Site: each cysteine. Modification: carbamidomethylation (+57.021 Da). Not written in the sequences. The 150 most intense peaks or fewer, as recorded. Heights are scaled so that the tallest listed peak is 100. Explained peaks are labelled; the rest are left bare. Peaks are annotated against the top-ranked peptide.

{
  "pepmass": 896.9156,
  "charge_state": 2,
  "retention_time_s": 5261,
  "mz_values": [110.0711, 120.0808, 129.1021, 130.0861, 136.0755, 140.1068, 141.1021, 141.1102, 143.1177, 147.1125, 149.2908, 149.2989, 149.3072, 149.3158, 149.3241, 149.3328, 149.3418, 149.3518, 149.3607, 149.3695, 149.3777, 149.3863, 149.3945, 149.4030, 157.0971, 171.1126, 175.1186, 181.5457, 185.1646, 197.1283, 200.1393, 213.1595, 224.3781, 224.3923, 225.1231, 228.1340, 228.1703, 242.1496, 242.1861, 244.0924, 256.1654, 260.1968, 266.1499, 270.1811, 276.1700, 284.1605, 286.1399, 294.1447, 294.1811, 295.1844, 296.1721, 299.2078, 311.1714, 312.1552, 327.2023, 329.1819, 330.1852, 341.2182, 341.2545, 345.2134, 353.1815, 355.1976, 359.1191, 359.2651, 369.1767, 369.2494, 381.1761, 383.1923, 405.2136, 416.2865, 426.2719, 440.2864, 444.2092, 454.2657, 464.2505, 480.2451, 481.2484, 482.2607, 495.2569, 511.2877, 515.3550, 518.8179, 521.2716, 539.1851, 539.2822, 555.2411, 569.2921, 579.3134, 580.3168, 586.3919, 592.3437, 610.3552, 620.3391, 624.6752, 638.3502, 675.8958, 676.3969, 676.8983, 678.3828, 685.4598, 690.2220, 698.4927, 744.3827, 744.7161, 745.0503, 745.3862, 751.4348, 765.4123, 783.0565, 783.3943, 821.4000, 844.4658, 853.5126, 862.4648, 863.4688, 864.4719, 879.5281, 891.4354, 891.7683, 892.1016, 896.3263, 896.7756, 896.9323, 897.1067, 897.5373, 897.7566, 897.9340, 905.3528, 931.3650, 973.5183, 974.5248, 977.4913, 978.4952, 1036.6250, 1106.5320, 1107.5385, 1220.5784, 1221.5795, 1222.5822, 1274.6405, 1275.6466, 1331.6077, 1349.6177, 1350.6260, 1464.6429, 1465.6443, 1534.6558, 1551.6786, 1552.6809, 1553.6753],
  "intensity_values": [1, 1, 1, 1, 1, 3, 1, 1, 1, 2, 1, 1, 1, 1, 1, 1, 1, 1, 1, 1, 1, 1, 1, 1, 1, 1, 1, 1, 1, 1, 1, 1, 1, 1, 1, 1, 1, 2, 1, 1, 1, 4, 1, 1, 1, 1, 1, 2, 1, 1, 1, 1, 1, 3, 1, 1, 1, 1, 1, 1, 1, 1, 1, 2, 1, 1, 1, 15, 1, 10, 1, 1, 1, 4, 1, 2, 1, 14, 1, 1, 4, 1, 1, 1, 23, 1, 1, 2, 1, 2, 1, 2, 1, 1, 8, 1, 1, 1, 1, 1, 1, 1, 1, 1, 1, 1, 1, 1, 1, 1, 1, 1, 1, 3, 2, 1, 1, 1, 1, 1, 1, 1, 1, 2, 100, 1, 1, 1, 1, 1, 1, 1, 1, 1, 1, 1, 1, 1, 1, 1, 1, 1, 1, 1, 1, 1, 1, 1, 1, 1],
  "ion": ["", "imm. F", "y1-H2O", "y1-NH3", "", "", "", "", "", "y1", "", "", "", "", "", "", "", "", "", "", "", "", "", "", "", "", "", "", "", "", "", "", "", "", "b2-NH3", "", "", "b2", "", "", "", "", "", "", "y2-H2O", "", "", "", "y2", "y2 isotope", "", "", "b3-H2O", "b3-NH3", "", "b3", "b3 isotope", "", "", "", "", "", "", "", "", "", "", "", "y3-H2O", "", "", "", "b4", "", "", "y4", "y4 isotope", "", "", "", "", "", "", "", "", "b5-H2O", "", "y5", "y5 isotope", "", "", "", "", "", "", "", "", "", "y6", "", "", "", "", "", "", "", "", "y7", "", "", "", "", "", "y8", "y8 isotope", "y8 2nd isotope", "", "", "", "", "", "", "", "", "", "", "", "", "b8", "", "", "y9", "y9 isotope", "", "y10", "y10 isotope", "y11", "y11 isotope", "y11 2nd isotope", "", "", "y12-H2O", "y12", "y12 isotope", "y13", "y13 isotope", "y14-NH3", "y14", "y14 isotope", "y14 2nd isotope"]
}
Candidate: GK[+56.0262]SDENEDPSVVGEFK 40%

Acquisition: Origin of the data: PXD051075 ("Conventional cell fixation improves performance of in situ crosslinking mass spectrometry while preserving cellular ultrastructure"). Species listed for the study: Escherichia coli and Homo sapiens. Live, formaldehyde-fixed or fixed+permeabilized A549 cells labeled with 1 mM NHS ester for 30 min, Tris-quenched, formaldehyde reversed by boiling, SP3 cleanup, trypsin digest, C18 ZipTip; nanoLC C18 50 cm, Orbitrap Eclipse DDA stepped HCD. Sample details: strain: A549; material: cells; treatment: 4% formaldehyde fixation; dose: 1 mM labeling reagent; time: 30 min labeling; medium: Ham's F-12K with 10% FBS. Protein digestion was performed with trypsin. The instrument in this experiment was Orbitrap Eclipse; ions were fragmented by HCD.